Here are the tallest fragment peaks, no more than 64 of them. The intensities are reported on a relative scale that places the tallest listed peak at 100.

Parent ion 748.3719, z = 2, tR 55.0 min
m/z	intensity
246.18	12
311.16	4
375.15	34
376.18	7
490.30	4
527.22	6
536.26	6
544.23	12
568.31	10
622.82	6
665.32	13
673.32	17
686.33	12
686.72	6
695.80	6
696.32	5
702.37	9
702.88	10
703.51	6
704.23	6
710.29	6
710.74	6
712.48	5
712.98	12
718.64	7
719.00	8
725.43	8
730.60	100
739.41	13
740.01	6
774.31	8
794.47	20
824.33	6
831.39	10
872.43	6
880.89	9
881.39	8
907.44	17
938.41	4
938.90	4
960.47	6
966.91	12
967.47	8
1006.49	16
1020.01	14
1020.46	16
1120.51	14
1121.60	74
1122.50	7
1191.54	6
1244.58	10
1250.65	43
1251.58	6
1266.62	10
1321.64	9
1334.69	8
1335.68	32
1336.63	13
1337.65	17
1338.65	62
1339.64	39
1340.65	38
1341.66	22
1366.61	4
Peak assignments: 246.18 is y2, 375.15 is y3, 490.30 is y4, 536.26 is b2, 665.32 is b3, 702.37 is y6, 739.41 is p-H2O 2+, 794.47 is b4, 831.39 is y7, 907.44 is b5, 960.47 is y8, 1006.49 is b6, 1120.51 is y9, 1121.60 is b7, 1122.50 is b7 isotope, 1250.65 is b8, 1251.58 is b8 isotope, 1321.64 is b9
Call: (tmtpro)-AC(cam)EELVDEAR - confident, 99%
Mods: a TMTpro tag on the N-terminus and carbamidomethylation on C2
Mass error: -1.1 ppm
Explained intensity: 33%
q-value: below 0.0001
From protein: Pseudouridine synthase (KY5_1668c, A0A291Q5A6)
Order taken from the database: none

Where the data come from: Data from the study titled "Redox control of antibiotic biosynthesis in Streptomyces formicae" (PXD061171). Source species: Streptomyces formicae. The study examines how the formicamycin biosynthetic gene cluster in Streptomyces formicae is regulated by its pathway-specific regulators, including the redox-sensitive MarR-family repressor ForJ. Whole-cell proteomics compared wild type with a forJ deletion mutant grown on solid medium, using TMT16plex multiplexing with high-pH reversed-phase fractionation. Experimental condition: material: whole-cell biomass; medium: SFM agar; time: 5 days growth. Enzyme used for proteolysis: trypsin. Precursors were fragmented using CID; instrument: Orbitrap Eclipse. Fragment tolerance: 0.5 m/z.